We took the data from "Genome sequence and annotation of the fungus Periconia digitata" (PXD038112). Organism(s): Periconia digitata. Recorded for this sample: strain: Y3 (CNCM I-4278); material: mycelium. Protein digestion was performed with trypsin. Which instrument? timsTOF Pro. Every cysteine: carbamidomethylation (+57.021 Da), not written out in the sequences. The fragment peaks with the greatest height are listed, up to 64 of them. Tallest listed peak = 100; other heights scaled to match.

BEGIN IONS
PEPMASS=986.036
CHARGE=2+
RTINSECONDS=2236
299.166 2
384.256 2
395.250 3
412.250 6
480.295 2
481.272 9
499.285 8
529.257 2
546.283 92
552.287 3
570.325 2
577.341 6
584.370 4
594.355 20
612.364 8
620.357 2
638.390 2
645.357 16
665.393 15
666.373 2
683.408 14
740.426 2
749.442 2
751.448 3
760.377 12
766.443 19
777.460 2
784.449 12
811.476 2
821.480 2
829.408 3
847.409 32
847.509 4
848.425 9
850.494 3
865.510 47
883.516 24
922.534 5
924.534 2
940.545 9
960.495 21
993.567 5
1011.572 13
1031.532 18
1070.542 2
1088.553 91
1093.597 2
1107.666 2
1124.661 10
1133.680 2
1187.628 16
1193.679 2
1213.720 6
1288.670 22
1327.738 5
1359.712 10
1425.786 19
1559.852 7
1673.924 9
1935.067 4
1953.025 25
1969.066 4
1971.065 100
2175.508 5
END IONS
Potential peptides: {"ANLISIATVGALSDVPSNTK": "99%"}
Matched intensity: 86% | Order not fixed by the main ion series: A1-L3, P16-K20
Peak labels: 1971.065 is prec, 546.283 is y5, 1088.553 is y11, 865.510 is b9-H2O, 847.409 is y8, 883.516 is b9, 1288.670 is y13, 960.495 is y9, 594.355 is b6-H2O, 766.443 is b8-H2O, 1425.786 is b15, 1031.532 is y10, 645.357 is y6, 1187.628 is y12, 665.393 is b7-H2O, 683.408 is b7, 1011.572 is b11, 784.449 is b8, 760.377 is y7, 1124.661 is b12, 1359.712 is y14, 940.545 is b10, 481.272 is b5-H2O, 612.364 is b6, 499.285 is b5, 1559.852 is y16, 412.250 is b4, 993.567 is b11-H2O, 922.534 is b10-H2O, 584.370 is a6, 829.408 is y8-H2O, 1193.679 is b13-H2O, 299.166 is b3, 666.373 is b7-NH3, 1070.542 is y11-H2O, 384.256 is a4, 529.257 is y5-NH3